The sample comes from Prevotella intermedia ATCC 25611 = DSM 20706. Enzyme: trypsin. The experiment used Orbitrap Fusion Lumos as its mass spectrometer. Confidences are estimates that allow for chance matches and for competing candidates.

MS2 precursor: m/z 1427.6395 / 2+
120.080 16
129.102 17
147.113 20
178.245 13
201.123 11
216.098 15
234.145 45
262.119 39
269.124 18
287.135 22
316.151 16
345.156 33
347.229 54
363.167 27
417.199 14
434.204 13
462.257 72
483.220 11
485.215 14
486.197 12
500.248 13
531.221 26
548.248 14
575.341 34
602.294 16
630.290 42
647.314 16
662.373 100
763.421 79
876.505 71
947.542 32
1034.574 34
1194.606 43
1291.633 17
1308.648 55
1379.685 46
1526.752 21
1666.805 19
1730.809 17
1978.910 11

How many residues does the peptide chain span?
Number of residues: 26.

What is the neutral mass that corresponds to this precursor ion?
Using (m/z − 1.00728) × 2, the mass is 2853.264 Da.

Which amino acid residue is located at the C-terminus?
Lysine, K.

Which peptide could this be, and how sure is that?
FNTANVTDM(+15.99)NGM(+15.99)FANC(+57.02)SALTSLDLSK
P(correct): 0.99

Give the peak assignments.
120.080 (imm F); 129.102 (y1-H2O); 147.113 (y1); 201.123 (int(VT)); 216.098 (int(NT)); 234.145 (y2); 262.119 (b2); 269.124 (int(NTA-H2O)); 287.135 (int(NTA)); 316.151 (int(VTD)); 345.156 (b3-H2O); 347.229 (y3); 363.167 (b3); 417.199 (int(TSLD)); 434.204 (b4); 462.257 (y4); 531.221 (b5-NH3); 548.248 (b5); 575.341 (y5); 630.290 (b6-NH3); 647.314 (b6); 662.373 (y6); 763.421 (y7); 876.505 (y8); 947.542 (y9); 1034.574 (y10); 1194.606 (y11); 1291.633 (y12-NH3); 1308.648 (y12); 1379.685 (y13); 1526.752 (y14); 1666.805 (y16-CH4SO); 1730.809 (y16)